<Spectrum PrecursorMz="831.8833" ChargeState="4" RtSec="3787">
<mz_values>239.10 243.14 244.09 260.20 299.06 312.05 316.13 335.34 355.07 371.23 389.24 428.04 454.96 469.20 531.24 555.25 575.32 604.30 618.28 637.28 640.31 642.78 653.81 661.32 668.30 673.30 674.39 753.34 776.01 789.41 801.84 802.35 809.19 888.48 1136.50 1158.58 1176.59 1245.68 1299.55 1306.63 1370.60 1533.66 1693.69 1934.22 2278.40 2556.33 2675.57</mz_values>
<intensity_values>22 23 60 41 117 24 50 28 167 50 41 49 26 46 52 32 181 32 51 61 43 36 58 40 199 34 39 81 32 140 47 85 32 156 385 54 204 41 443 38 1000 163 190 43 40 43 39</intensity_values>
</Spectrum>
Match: HM[+15.9949]VFHPNEQYAYC[+57.0215]VNELNSSVDVWELK
Probability: 99%
Alternatives: none
Calculated monoisotopic mass: 3323.5016 Da; Precursor mass error: +0.8 ppm; Share of listed intensity explained: 70%; Measured neutral mass: 3323.504 Da; Residues the ladder does not order: H1-F4, P6-Q9, V14-L17, N18-S20, V21-D22, L26-K27
Explained peaks: 1370.60 (b11), 1299.55 (b10), 1136.50 (b9), 1176.59 (y10), 668.30 (b5), 1693.69 (b13), 575.32 (y4), 1533.66 (b12), 888.48 (y7), 244.09 (int NE), 1158.58 (y10-H2O), 531.24 (b4), 371.23 (y3-H2O), 316.13 (int WE), 469.20 (int PNEQ), 389.24 (y3), 260.20 (y2), 674.39 (y5), 604.30 (b5-CH4SO), 243.14 (int EL)

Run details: Proteomics-type runs of Bacillus samples. Conditions of this sample: organism: Bacillus sp. The proteins were cleaved with trypsin.